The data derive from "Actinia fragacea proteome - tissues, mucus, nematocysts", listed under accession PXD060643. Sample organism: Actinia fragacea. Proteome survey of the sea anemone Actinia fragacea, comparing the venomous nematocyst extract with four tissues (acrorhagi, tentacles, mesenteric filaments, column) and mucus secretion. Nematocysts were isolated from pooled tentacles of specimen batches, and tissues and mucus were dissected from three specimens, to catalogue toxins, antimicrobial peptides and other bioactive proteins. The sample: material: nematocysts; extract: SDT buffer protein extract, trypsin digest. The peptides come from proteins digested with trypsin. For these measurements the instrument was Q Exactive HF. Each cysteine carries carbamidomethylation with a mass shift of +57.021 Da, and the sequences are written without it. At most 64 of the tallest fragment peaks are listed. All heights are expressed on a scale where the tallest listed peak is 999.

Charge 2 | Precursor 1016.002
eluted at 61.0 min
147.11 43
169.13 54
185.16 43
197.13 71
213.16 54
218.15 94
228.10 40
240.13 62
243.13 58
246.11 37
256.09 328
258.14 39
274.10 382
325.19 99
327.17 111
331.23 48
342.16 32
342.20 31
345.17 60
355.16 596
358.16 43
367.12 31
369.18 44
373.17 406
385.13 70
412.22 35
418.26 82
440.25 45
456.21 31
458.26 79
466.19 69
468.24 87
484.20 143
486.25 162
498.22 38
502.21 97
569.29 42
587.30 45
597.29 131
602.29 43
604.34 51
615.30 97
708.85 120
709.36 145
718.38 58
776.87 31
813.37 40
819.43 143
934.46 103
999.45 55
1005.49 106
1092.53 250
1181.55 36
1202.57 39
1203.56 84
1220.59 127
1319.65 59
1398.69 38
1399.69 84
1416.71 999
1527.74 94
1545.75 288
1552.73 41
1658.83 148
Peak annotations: 147.11: y1 +K, 218.15: y2 +A, 331.23: y3 +I, 418.26: y4 +S, 604.34: y5 +W, 718.38: y6 +N, 819.43: y7 +T, 934.46: y8 +D, 1005.49: y9 +A, 1092.53: y10 +S, 1220.59: y11 +Q, 1319.65: y12 +V, 1416.71: y13 +P, 708.85: y13^2, 1545.75: y14 +E, 1658.83: y15 +I, 274.10: b3 +DGT, 373.17: b4 +V, 486.25: b5 +I, 615.30: b6 +E, 1202.57: y11-H2O, 1203.56: y11-NH3, 1398.69: y13-H2O, 1399.69: y13-NH3, 1527.74: y14-H2O, 256.09: b3-H2O, 355.16: b4-H2O, 468.24: b5-H2O, 597.29: b6-H2O, 246.11: a3, 345.17: a4, 458.26: a5, 587.30: a6, 169.13: internal-PV-CO, 185.16: internal-VI-CO, 197.13: internal-PV, 213.16: internal-VI, 240.13: internal-GTV-H2O, 243.13: internal-IE, 258.14: internal-GTV, 325.19: internal-PVQ, 342.20: internal-VIE, 412.22: internal-PVQS, 709.36: y13^2 M+1
Ranked matches: {"DGTVIEPVQSADTNWSIAK": "99%"}
Modifications: none | Formula: C88H139N23O32 | Monoisotopic mass: 2029.9956 Da | Explained intensity: 85% | Cleavages seen: 16 of 18 | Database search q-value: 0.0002 | Measured neutral mass: 2029.989 Da | Stretches of unproven order: D1-T3